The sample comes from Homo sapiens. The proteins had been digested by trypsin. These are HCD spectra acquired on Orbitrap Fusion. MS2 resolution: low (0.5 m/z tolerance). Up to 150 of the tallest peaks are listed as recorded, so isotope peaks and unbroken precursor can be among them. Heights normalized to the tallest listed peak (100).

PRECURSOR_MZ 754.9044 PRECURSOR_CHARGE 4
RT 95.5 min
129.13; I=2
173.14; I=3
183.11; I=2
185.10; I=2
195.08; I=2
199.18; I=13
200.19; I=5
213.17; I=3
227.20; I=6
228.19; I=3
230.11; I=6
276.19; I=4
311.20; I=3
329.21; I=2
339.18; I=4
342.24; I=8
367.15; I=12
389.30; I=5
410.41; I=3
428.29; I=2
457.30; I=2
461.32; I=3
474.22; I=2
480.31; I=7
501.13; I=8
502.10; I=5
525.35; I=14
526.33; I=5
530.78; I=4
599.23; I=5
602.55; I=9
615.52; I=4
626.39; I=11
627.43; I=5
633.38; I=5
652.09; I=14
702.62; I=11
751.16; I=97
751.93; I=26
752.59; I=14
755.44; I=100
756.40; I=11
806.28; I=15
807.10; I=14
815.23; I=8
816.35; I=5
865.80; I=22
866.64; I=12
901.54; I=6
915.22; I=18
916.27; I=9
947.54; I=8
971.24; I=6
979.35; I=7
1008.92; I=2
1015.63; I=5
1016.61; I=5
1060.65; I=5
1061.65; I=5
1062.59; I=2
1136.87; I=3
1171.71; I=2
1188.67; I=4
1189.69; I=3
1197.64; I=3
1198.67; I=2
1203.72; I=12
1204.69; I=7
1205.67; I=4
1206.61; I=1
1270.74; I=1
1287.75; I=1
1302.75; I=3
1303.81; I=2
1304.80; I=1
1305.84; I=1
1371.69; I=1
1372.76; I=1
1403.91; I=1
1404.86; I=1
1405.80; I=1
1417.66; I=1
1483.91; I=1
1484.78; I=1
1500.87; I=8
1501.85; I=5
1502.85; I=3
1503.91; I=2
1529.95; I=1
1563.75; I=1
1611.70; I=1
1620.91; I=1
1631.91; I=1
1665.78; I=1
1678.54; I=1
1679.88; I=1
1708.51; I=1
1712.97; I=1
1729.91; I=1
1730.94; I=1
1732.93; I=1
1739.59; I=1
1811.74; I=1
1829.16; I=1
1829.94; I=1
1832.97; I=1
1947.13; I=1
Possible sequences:
* LLDFGSLSNLQVTQPTVGMNFKTPRGPV (high, 99%)
Modifications: none | Elemental formula: C135H218N36O40S | Calculated mass: 3015.5852 Da | Backbone bonds with an ion: 17 of 27 | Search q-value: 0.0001 | Observed mass: 3015.588 Da | Stretches of unproven order: F4-S6, L7-N9, G18-M19, F21-K22, R25-V28
Ions assigned: [(199.18, "a(2)"), (227.20, "b(2)"), (342.24, "b(3)"), (428.29, "y(4)"), (461.32, "a(4)"), (525.35, "y(5)"), (526.33, "y(5)+i"), (602.55, "y(11)^2"), (626.39, "y(6)"), (627.43, "y(6)+i"), (633.38, "b(6)"), (652.09, "y(12)^2"), (702.62, "y(13)^2"), (751.16, "y(14)^2"), (806.28, "y(15)-H2O^2 or y(15)-NH3^2"), (815.23, "y(15)^2"), (865.80, "y(16)^2"), (901.54, "y(8)"), (915.22, "y(17)^2"), (947.54, "b(9)"), (979.35, "y(18)^2"), (1015.63, "y(9)"), (1060.65, "b(10)"), (1171.71, "b(11)-NH3"), (1188.67, "b(11)"), (1189.69, "b(11)+i"), (1203.72, "y(11)"), (1204.69, "y(11)+i"), (1287.75, "b(12)"), (1302.75, "y(12)"), (1303.81, "y(12)+i"), (1500.87, "y(14)"), (1501.85, "y(14)+i"), (1729.91, "y(16)"), (1730.94, "y(16)+i")]